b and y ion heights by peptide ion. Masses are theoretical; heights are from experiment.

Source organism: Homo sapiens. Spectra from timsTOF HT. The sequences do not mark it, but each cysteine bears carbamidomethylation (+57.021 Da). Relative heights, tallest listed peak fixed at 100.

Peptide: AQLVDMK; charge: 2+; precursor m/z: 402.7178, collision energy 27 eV
278.15	100	y2
313.19	40	b3
393.18	58	y3
492.25	52	y4
605.33	79	y5
733.39	45	y6

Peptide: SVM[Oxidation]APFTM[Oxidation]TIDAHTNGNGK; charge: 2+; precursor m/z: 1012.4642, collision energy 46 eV
334.14	43	b3
405.18	55	b4
489.24	31	y5
590.29	33	y6
727.35	26	y7
913.41	100	y9
1026.50	25	y10
1127.54	36	y11
1619.75	31	y15

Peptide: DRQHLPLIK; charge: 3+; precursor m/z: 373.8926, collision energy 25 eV
235.67	16	y4^2
260.20	38	y2
269.13	56	b4^2
272.14	34	b2
292.21	64	y5^2
325.67	35	b5^2
373.28	59	y3
374.20	50	b6^2
400.19	38	b3
430.74	32	b7^2
470.33	41	y4
537.25	47	b4
583.42	19	y5
650.34	100	b5
747.39	33	b6
860.47	35	b7

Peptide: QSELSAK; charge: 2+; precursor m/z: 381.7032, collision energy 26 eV
216.10	3	b2
218.15	27	y2
305.18	100	y3
345.14	10	b3
418.27	81	y4
458.22	5	b4
545.26	10	b5
547.31	36	y5
616.29	11	b6
634.34	58	y6

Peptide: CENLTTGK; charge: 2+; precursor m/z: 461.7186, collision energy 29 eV
290.08	68	b2
305.18	41	y3
404.12	100	b3
406.23	43	y4
519.31	38	y5
633.36	66	y6
719.30	69	b6
762.40	84	y7

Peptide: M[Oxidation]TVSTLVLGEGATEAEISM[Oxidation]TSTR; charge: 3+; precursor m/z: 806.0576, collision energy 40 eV
249.09	45	b2
276.17	59	y2
348.16	39	b3
406.20	49	y7^2
435.19	34	b4
464.25	37	y4
536.24	75	b5
611.28	29	y5
621.29	77	y11^2
649.32	47	b6
685.32	33	y13^2
698.31	100	y6
748.39	57	b7
811.40	44	y7
834.89	32	y16^2
861.48	58	b8
884.43	40	y17^2
918.50	31	b9
940.44	30	y8
991.49	24	y19^2
1011.48	46	y9
1035.01	30	y20^2
1047.54	25	b10
1104.56	25	b11
1140.52	60	y10
1241.57	21	y11
1276.65	38	b13
1369.63	45	y13

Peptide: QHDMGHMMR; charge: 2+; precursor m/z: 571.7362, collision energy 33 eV
306.16	41	y2
381.15	46	b3
437.20	44	y3
574.26	48	y4
631.28	100	y5
762.32	94	y6
877.35	45	y7
1014.41	27	y8

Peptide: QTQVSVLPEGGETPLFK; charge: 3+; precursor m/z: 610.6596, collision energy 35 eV
294.18	66	y2
504.32	100	y4
537.78	99	y10^2
605.37	65	y5
643.34	62	b6
791.43	65	y7
848.45	56	y8
977.49	49	y9
1074.55	56	y10

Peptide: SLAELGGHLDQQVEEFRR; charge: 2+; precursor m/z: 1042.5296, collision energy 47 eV
478.29	29	y3
607.33	29	y4
765.39	35	b8
878.47	38	b9
993.50	48	b10
1091.56	100	y8

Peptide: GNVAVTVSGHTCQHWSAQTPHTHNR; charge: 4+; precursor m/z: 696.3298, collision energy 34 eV
271.14	48	b3
289.16	27	y2
342.18	55	b4
381.19	29	y6^2
426.22	23	y3
431.72	20	y7^2
441.25	39	b5
495.75	21	y8^2
527.27	43	y4
531.27	27	y9^2
542.29	15	b6
574.78	26	y10^2
641.36	17	b7
664.33	19	y5
667.82	30	y11^2
728.39	22	b8
736.35	25	y12^2
761.38	100	y6
800.38	24	y13^2
862.43	9	y7
880.40	30	y14^2
930.92	59	y15^2
990.49	10	y8
999.45	16	y16^2
1027.96	27	y17^2
1061.52	29	y9
1071.48	35	y18^2
1121.01	25	y19^2
1148.56	43	y10
1171.53	45	y20^2
1334.63	9	y11